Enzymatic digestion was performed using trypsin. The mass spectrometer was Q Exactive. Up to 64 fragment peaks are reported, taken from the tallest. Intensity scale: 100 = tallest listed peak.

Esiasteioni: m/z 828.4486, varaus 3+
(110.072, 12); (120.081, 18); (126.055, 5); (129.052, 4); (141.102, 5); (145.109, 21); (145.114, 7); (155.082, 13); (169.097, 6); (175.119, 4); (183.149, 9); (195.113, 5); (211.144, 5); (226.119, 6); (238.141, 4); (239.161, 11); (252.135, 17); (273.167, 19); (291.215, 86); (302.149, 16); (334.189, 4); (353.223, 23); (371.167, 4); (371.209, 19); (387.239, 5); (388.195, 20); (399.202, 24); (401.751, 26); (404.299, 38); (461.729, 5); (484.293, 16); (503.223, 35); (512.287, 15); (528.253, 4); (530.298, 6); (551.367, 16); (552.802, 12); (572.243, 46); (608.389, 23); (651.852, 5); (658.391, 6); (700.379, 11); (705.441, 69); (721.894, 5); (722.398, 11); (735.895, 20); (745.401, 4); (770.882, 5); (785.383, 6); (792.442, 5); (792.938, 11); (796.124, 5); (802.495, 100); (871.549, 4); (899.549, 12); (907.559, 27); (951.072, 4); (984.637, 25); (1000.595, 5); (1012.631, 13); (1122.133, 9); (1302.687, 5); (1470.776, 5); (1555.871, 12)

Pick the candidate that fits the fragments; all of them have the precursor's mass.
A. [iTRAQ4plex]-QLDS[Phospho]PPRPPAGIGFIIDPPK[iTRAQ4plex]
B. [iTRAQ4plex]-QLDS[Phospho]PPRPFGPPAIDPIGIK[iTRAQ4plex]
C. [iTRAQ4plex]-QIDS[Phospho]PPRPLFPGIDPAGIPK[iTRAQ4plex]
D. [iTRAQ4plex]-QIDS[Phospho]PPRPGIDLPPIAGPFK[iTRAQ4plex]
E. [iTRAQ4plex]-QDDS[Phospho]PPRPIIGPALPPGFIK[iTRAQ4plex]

The answer is [iTRAQ4plex]-QDDS[Phospho]PPRPIIGPALPPGFIK[iTRAQ4plex], option E. The counts of b and y ions that match are 2 for A, 3 for B, 2 for C, 2 for D and 12 for E.

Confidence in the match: 99%
Fragment annotation: 120.081 imm F | 141.102 PA-CO internal | 145.109 intact tag | 155.082 GP internal | 169.097 PA internal | 183.149 PI-CO internal | 195.113 PP internal | 211.144 PI internal | 226.119 GPA internal | 252.135 PPG internal | 273.167 b1 | 291.215 y1 | 302.149 PGF internal | 353.223 y5^2 | 371.167 b2-NH3 | 388.195 b2 | 399.202 PPGF internal | 401.751 y6^2 | 404.299 y2 | 461.729 b7-H3PO4^2 | 503.223 b3 | 512.287 PPGFI internal | 551.367 y3 | 572.243 b4-H3PO4 | 608.389 y4 | 651.852 b11-H3PO4^2 | 700.379 b12-H3PO4^2 | 705.441 y5 | 735.895 b13-H3PO4^2 | 792.442 b14-H3PO4^2 | 802.495 y6 | 907.559 y16^2 | 1302.687 b11-H3PO4 | 1470.776 b13-H3PO4